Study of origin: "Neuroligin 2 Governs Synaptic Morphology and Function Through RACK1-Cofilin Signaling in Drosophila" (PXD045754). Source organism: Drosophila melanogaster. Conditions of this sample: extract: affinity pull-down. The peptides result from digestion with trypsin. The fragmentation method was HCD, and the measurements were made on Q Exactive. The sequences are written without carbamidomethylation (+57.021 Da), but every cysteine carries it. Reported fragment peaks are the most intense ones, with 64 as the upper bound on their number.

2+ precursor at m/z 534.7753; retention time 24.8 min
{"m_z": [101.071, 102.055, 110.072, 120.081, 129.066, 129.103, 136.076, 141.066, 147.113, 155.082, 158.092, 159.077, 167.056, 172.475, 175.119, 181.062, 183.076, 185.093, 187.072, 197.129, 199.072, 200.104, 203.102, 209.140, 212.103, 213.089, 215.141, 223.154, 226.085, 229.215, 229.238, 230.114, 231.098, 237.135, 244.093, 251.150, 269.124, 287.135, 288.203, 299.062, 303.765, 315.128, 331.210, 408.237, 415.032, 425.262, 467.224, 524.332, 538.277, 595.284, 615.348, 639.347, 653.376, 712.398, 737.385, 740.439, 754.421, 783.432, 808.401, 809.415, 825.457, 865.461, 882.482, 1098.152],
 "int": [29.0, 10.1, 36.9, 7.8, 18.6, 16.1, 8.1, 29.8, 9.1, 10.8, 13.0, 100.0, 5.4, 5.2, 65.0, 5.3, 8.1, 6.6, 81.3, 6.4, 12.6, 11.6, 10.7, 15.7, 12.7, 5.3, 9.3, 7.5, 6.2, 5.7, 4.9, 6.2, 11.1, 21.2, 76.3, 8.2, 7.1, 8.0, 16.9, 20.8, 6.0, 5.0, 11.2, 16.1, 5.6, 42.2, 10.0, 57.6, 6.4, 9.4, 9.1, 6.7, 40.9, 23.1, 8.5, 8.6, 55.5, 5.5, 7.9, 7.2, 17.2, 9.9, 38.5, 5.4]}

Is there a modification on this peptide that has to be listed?
No, none to report.

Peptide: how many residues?
10 residues.

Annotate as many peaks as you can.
{"y1": 175.119, "y2": 288.203, "y3": 425.262, "y4": 524.332, "y5": 653.376, "y6": 754.421, "y7": 825.457, "y8": 882.482, "b2": 187.072, "b3": 244.093, "b4": 315.128, "y1-NH3": 158.092, "y3-NH3": 408.237, "y8-NH3": 865.461, "b3-H2O": 226.085, "a2": 159.077, "a4": 287.135, "int. AG-CO": 101.071, "int. AG": 129.066, "int. AGA": 200.104, "int. TE-CO": 203.102, "int. VH-CO": 209.140, "int. GAT-H2O": 212.103, "int. TE-H2O": 213.089, "int. HI-CO": 223.154, "int. GAT": 230.114, "int. TE": 231.098, "int. VH": 237.135, "int. HI": 251.150, "int. TEVH": 467.224, "immonium E": 102.055, "immonium H": 110.072}

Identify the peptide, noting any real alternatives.
DAGATEVHIR
How sure: confident

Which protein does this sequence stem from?
Amidophosphoribosyltransferase (Prat2, Q967S0), residues 452 to 461.

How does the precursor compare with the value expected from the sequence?
Since the calculated m/z is 534.7753, the error works out to +0.1 ppm.